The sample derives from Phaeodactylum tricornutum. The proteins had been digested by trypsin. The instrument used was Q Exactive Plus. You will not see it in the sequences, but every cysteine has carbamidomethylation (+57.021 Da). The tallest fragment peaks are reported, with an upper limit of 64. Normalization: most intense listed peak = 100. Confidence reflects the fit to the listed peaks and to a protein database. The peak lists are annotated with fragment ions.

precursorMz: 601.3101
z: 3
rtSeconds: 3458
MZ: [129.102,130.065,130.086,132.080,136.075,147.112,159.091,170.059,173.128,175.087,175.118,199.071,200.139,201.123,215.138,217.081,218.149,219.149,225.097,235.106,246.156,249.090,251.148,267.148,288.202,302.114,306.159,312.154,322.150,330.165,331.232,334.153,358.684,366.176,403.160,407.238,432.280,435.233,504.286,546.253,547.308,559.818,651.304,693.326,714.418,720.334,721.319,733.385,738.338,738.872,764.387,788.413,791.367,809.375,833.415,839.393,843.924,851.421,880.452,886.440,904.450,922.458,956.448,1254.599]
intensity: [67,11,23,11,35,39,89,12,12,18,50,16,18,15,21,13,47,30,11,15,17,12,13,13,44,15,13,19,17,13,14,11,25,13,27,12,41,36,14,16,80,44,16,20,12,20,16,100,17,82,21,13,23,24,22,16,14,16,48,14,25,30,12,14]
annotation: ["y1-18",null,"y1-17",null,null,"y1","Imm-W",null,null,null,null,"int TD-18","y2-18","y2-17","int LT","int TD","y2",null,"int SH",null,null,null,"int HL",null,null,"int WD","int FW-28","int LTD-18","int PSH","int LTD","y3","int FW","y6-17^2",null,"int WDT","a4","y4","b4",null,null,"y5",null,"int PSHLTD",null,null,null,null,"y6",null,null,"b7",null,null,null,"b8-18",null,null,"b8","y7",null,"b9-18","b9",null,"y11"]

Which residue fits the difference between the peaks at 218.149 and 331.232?
The residue mass of leucine or isoleucine (L/I) is 113.084, which matches the gap of 113.083.

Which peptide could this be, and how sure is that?
IPSHLTDSAFWDTLAK
ID confidence: almost certain
Other possibilities: nothing close

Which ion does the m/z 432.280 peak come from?
m/z 432.280 corresponds to y4, i.e. the last 4 residues (TLAK), charge 1+.

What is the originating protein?
Uncharacterized protein (PTTT1_LOCUS10079, A0A8J9X474), residues 63 to 78.